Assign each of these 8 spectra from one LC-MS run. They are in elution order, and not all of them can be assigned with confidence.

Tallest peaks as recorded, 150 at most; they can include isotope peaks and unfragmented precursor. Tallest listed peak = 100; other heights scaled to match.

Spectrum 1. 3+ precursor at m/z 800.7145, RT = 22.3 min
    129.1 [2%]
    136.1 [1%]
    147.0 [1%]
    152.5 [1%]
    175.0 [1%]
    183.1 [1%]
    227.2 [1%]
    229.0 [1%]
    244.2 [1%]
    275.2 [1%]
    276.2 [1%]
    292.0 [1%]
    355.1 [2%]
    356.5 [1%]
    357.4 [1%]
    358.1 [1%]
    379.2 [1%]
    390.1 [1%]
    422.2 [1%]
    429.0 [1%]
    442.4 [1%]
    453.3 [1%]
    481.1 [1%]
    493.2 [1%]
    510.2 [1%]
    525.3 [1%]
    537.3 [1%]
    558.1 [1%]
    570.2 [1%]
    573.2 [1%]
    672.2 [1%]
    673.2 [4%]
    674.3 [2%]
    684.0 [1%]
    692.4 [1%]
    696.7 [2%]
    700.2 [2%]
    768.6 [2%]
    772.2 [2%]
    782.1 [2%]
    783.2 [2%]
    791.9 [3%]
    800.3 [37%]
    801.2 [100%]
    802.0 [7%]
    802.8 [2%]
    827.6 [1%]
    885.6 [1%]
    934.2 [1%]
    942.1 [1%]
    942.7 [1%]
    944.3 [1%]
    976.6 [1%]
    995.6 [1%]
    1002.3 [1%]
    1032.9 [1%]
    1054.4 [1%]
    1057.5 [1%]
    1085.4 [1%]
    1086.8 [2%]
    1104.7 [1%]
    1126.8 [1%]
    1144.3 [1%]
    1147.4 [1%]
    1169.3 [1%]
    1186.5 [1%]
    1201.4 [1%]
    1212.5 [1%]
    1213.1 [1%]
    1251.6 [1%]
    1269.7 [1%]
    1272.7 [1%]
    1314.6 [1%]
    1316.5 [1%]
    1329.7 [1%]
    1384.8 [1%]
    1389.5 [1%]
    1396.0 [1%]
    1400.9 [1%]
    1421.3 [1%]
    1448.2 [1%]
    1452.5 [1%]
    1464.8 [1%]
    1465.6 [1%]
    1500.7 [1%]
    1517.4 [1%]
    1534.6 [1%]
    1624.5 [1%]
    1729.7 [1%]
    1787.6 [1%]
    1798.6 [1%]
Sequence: IDSSDSTDQHKEGDIVTAPTQR [98%]
Elemental formula: C97H158N30O41; Precursor error: +0.7 ppm
Peak identities:
y1	175.0
y6	673.2
y7	772.2
y8	885.6
y10	1057.5
y11	1186.5
y12	1314.6
y17++	942.1
y20++	1086.8
y21++	1144.3
b2	229.0
b12++	672.2
b20+++	700.2
y6 isotope	674.3

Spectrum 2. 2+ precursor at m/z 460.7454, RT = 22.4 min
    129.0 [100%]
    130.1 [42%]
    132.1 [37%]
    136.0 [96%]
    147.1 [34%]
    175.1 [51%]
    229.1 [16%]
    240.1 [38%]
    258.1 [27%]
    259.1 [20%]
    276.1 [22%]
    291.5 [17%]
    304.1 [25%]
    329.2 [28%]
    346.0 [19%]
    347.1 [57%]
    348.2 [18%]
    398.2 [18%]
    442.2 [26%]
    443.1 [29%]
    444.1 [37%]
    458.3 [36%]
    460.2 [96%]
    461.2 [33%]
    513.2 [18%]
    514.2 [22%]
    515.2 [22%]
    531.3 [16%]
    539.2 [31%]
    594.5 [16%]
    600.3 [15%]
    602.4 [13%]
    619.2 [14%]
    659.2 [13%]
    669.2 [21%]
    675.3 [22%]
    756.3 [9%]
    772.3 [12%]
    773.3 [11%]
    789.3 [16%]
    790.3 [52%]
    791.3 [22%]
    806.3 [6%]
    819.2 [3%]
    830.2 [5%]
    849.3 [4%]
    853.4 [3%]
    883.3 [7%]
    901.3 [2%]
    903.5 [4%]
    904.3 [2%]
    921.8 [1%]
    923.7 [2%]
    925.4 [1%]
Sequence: KFAPSSGNL [85%]
Elemental formula: C41H65N11O13; Precursor error: -0.1 ppm
Peak identities:
y1	132.1
b2	276.1
b3	347.1
b4	444.1
b5	531.3
b7	675.3
b8	789.3
y2-NH3	229.1
b2-H2O	258.1
b3-H2O	329.2
b5-H2O	513.2
b5-NH3	514.2
b6-H2O	600.3
b8-NH3	772.3

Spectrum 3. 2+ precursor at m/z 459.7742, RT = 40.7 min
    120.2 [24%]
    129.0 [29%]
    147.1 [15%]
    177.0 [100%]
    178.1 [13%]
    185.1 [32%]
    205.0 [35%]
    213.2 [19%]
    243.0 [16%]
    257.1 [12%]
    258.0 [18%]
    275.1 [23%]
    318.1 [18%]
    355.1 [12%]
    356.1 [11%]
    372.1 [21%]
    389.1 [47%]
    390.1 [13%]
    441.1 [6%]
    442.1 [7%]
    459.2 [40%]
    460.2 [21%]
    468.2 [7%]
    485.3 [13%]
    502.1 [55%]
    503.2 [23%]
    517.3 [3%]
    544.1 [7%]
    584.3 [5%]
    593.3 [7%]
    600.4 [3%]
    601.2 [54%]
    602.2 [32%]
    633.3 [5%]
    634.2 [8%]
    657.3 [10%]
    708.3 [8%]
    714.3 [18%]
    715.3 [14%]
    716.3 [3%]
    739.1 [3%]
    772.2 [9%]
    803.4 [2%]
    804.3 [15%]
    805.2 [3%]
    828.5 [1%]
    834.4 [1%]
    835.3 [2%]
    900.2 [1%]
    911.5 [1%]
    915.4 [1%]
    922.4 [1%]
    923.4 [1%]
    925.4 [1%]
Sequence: GFIVLNQK [50%] or GFIVINQK [50%]
I/L variants: identical fragment masses.
Peak identities (top candidate):
y1	147.1
y2	275.1
y3	389.1
y4	502.1
y5	601.2
y6	714.3
b2	205.0
b3	318.1
y1-H2O	129.0
y2-H2O	257.1
y2-NH3	258.0
y3-NH3	372.1
y4-NH3	485.3
y5-NH3	584.3
a2	177.0
immonium F	120.2
y3 isotope	390.1
y4 isotope	503.2

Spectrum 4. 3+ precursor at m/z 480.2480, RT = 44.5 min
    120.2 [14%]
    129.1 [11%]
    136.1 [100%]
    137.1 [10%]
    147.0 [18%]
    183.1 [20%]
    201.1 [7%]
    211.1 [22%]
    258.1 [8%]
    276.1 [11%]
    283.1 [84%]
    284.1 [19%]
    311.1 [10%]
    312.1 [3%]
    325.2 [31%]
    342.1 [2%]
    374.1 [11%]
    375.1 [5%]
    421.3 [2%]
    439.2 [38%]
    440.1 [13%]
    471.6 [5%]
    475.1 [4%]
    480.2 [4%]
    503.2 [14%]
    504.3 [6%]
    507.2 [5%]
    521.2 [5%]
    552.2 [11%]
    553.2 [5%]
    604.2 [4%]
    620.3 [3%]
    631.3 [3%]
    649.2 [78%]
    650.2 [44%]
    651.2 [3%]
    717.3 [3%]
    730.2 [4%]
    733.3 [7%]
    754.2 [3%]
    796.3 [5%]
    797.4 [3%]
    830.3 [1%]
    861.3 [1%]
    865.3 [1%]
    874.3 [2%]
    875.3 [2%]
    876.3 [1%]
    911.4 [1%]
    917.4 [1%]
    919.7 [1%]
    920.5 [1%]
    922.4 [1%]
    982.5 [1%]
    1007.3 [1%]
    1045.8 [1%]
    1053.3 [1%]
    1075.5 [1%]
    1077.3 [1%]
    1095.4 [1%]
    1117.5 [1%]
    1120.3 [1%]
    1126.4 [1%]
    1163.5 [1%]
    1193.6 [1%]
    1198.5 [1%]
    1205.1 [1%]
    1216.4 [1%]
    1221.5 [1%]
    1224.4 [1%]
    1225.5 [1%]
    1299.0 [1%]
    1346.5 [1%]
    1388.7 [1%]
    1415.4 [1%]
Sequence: unknown

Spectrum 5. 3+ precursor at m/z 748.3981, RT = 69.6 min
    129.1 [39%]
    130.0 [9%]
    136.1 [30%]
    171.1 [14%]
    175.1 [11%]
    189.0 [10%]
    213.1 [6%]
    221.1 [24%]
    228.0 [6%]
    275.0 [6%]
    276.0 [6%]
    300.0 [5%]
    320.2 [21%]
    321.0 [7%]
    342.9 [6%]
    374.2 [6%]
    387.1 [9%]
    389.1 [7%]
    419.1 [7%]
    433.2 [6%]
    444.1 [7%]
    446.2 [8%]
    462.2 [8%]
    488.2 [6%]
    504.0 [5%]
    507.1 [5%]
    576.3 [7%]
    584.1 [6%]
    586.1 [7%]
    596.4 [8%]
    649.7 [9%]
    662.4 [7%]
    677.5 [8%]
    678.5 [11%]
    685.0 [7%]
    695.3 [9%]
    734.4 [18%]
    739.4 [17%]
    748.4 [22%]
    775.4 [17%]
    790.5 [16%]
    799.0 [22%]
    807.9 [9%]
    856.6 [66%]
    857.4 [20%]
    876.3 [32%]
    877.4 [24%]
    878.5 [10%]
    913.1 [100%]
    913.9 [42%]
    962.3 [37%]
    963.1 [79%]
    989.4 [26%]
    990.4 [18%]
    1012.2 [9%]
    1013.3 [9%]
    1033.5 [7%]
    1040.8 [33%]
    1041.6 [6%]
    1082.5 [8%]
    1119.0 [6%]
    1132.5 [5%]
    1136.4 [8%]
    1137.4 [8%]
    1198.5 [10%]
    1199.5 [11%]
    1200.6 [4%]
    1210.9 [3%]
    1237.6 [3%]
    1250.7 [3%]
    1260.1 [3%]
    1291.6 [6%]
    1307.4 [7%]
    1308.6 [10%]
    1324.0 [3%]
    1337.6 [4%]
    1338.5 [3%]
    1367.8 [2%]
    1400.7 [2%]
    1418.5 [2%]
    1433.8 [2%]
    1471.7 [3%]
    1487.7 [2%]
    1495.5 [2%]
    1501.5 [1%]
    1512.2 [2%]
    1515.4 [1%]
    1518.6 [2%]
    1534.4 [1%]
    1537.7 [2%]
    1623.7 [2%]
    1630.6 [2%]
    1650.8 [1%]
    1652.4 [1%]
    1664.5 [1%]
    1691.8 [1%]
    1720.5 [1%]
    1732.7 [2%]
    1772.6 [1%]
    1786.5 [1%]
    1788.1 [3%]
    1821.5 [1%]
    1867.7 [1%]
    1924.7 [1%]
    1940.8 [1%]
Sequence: not identified

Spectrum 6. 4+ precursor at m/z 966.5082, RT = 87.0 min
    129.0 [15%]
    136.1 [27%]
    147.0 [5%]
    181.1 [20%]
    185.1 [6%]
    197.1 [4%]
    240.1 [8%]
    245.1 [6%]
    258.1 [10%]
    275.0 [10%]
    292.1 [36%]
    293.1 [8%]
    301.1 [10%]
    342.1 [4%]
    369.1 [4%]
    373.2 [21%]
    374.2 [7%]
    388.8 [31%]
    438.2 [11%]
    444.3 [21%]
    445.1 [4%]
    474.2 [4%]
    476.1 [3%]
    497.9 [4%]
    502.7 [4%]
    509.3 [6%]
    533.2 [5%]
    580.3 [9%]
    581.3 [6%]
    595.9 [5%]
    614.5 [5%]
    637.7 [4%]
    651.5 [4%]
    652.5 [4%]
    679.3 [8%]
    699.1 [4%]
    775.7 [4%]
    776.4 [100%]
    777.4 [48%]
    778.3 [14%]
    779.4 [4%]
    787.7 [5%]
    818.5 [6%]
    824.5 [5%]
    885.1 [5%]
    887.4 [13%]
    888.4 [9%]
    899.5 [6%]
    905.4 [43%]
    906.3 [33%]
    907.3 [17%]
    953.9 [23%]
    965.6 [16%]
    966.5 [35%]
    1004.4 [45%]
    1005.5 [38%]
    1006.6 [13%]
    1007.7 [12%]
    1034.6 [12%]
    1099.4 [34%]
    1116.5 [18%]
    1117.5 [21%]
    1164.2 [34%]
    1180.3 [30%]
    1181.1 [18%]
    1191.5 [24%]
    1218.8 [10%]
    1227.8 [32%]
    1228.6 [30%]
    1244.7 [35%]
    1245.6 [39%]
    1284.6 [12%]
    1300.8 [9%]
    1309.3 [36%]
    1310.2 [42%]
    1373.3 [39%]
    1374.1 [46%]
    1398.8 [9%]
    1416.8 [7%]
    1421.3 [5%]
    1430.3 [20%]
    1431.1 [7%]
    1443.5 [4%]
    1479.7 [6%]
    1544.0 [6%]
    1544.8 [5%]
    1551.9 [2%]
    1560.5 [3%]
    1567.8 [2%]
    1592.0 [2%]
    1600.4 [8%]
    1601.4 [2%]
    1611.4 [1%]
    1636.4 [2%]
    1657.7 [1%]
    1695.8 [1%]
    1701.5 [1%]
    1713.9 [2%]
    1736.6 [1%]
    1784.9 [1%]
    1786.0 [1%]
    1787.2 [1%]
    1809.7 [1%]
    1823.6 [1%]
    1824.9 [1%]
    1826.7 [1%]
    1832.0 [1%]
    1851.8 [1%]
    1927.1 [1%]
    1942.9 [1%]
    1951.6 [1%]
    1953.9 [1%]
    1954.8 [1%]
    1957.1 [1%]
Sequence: not identified

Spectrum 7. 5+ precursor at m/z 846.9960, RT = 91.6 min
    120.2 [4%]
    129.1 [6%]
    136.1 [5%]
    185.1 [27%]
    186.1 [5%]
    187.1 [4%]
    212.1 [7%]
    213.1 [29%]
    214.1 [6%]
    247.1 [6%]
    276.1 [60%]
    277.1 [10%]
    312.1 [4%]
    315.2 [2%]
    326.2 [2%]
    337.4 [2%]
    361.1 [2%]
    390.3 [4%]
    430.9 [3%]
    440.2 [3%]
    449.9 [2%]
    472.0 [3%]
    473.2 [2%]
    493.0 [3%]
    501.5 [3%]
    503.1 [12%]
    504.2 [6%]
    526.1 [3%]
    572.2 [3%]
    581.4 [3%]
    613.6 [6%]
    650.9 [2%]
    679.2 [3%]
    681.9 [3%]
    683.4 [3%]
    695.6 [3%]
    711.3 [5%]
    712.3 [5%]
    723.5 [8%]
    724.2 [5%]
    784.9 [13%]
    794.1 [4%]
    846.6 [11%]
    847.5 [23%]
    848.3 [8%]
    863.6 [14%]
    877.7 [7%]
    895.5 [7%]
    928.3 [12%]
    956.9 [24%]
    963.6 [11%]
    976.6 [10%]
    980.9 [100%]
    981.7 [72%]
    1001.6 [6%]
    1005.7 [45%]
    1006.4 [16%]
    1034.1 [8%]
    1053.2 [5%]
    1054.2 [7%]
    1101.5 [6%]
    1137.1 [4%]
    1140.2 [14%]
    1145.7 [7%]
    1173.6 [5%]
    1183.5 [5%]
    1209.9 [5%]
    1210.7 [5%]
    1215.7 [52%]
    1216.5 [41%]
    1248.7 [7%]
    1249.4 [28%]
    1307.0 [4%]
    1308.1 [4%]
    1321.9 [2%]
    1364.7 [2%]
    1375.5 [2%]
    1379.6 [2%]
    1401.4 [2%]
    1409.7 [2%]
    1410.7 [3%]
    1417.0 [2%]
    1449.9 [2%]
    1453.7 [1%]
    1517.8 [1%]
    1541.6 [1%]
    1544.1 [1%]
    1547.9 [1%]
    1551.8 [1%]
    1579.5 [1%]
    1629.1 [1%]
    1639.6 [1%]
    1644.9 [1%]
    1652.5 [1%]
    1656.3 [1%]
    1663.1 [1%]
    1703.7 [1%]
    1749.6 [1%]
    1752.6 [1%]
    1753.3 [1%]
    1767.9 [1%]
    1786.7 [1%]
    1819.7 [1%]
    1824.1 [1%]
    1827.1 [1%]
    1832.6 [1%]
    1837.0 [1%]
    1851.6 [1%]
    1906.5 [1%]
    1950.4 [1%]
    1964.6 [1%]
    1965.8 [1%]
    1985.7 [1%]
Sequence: unknown

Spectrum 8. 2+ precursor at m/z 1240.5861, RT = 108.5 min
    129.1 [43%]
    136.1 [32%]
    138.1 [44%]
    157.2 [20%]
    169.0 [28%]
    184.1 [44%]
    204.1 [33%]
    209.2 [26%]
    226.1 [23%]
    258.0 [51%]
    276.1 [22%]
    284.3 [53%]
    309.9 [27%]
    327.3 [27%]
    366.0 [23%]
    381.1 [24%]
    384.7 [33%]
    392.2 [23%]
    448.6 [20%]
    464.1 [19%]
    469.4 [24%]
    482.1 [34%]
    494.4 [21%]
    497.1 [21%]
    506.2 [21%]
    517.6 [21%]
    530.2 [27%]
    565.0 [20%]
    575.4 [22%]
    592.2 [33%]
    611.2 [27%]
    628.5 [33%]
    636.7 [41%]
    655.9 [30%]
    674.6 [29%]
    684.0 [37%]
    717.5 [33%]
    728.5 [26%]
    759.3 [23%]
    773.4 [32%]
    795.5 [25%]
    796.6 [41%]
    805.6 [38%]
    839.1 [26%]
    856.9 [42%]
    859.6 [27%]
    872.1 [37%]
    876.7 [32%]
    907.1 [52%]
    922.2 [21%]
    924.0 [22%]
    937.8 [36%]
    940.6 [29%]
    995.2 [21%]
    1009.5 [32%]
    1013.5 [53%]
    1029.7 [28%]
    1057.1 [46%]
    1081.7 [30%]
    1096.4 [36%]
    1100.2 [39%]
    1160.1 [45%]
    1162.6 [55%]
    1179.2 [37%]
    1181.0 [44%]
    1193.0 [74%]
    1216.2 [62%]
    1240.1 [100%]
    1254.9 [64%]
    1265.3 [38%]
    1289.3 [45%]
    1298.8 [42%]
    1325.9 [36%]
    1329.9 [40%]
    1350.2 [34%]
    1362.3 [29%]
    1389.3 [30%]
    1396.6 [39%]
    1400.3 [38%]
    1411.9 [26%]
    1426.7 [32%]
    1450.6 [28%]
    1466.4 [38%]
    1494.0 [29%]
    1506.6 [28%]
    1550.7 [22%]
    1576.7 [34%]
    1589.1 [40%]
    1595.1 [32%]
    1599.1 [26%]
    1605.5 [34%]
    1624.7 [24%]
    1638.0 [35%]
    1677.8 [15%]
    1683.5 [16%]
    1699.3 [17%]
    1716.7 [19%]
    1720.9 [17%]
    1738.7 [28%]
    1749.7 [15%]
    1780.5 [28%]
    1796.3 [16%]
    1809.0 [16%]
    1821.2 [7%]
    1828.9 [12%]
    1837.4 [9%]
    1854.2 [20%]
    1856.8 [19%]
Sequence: no reliable match

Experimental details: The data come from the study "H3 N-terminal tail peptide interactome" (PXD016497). The sample was obtained from Xenopus laevis. Experimental condition: material: egg extract; extract: biotinylated H3.3 N-terminal tail peptide pull-down, streptavidin beads. Enzyme used for proteolysis: trypsin. Acquisition details: instrument Orbitrap Fusion, fragmentation HCD. Fragment m/z values are accurate only to about 0.5.